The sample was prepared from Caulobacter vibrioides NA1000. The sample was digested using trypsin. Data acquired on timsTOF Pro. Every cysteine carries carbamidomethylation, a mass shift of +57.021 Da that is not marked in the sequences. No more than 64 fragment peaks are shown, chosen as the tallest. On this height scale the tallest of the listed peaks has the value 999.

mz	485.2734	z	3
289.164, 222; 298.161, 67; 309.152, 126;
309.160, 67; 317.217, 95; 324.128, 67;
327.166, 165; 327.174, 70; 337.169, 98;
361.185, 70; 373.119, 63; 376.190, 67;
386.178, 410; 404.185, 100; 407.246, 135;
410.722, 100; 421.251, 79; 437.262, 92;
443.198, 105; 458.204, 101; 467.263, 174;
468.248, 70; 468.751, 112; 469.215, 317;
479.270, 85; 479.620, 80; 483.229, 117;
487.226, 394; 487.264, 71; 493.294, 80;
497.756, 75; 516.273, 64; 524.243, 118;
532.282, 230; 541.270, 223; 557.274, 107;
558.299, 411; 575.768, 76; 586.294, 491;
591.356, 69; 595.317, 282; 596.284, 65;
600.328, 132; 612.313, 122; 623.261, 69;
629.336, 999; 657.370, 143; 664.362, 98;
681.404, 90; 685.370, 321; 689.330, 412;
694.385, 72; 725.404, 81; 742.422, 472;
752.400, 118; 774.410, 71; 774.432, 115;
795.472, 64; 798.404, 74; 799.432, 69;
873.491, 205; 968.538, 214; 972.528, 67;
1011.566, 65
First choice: QGSVLQVLPKDNR
Est. probability: 99%
Mods: none | Theoretical neutral mass: 1452.8049 Da | Error: -4.5 ppm | Share of listed intensity explained: 34% | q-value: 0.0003 | Protein match: Large ribosomal subunit protein uL24 (rplX, B8H4E5) | Protein's organism: Caulobacter vibrioides
Annotation:
y2	289.164
y3	404.185
y4	532.282
y5	629.336
y6	742.422
y7++	421.251
y10++	591.356
y3-H2O	386.178
y5-NH3	612.313
y6-NH3	725.404
b5-H2O	467.263
b5-NH3	468.248
b6-H2O	595.317
b7-H2O	694.385
parent-H2O+++	479.270